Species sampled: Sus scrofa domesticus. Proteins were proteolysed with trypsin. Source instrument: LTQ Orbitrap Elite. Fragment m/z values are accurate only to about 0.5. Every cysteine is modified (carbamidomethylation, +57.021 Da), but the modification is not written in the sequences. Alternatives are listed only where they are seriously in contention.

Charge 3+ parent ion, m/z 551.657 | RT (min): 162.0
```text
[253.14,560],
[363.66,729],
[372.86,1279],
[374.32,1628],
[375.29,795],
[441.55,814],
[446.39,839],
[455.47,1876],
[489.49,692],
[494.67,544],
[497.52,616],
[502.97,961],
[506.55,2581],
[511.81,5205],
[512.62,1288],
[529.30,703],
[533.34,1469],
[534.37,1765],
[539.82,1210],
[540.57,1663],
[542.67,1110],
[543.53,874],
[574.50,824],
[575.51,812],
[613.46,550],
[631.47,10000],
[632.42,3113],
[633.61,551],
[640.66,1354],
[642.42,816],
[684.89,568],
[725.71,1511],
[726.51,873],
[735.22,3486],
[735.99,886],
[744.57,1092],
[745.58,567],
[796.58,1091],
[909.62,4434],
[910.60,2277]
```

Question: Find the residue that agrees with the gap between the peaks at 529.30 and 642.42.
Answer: The residue matching the gap of 113.12 is leucine or isoleucine (L/I), residue mass 113.08.

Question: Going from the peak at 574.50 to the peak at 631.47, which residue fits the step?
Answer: Measured gap 56.97 versus residue mass 57.02: a match to glycine (G).

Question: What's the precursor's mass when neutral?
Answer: Result 1651.949 Da; calc: (m/z − 1.00728) × 3.

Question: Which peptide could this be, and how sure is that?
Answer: AITQDLPGLLGSLGLGK
Confidence in the match: very strong, 99%
Next best: n/a

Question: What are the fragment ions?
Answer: 374.32: y4; 574.50: y6; 631.47: y7; 744.57: y8; 372.86: y8++; 506.55: y11++; 735.22: y15++; 529.30: b5; 642.42: b6; 796.58: b8; 909.62: b9; 455.47: b9++; 511.81: b10++; 540.57: b11++; 640.66: b13++; 725.71: b15++; 613.46: y7-H2O; 497.52: y11-H2O++; 446.39: b9-H2O++; 502.97: b10-H2O++; 632.42: y7 M+1; 745.58: y8 M+1; 910.60: b9 M+1

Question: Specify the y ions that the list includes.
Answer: y4, y6, y7, y8, y11 and y15.

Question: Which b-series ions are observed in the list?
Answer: b5, b6, b8, b9, b10, b11, b13 and b15.

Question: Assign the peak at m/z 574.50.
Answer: It is y6 at m/z 574.50: the last 6 residues (SLGLGK), charge 1+.

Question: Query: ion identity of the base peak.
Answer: m/z 631.47: y7, the last 7 residues (GSLGLGK), charge 1+.